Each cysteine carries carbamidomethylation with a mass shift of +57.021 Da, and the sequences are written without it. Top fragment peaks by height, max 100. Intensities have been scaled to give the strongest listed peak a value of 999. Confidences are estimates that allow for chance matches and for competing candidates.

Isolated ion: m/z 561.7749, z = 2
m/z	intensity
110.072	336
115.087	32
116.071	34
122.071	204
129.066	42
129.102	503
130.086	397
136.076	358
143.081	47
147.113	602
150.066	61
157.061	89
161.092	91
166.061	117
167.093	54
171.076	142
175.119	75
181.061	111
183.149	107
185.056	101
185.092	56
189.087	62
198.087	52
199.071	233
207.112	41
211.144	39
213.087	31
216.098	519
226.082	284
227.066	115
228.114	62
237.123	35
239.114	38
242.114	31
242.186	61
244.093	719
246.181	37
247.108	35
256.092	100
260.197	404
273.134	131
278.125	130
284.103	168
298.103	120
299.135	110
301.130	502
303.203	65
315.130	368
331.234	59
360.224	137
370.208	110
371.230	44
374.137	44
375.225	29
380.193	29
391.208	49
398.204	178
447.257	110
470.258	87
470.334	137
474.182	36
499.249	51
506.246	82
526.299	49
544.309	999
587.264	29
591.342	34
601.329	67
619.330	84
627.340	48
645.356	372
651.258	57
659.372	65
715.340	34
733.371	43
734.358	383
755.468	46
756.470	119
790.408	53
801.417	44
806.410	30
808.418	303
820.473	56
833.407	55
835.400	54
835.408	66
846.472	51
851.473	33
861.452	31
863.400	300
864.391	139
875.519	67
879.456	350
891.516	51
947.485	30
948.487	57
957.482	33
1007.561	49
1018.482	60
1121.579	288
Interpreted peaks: 129.102 -> y1-H2O, 130.086 -> y1-NH3, 136.076 -> immonium Y, 147.113 -> y1, 185.092 -> internal PS, 216.098 -> a2, 226.082 -> b2-H2O, 227.066 -> b2-NH3, 242.114 -> internal PSG, 244.093 -> b2, 246.181 -> y2, 298.103 -> b3-NH3, 299.135 -> internal PSGG, 303.203 -> y3, 315.130 -> b3, 360.224 -> y4, 398.204 -> internal PSGGV, 447.257 -> y5, 526.299 -> y6-H2O, 544.309 -> y6, 627.340 -> y7-H2O, 645.356 -> y7, 790.408 -> y8-H2O, 808.418 -> y8, 861.452 -> y9-H2O, 879.456 -> y9
Possible sequences:
* NEAYTPSGGVK (very strong)
Mods: none; Elemental formula: C48H75N13O18; Theoretical neutral mass: 1121.5353 Da; Error: -0.0 ppm; Bond coverage: 9 of 10; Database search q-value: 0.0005; Measured neutral mass: 1121.535 Da; Residues the ladder does not order: N1-E2

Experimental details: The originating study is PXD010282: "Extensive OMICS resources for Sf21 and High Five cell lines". The study covers Spodoptera frugiperda and Trichoplusia ni. Conditions of this sample: strain: Sf21; material: cells; extract: tryptic peptides, high pH reversed-phase prefractionated; method: MaxQuant Andromeda peak list, HCD FTMS. enzyme=trypsin. Fragments with a clear isotope pattern were recalculated as singly charged ions.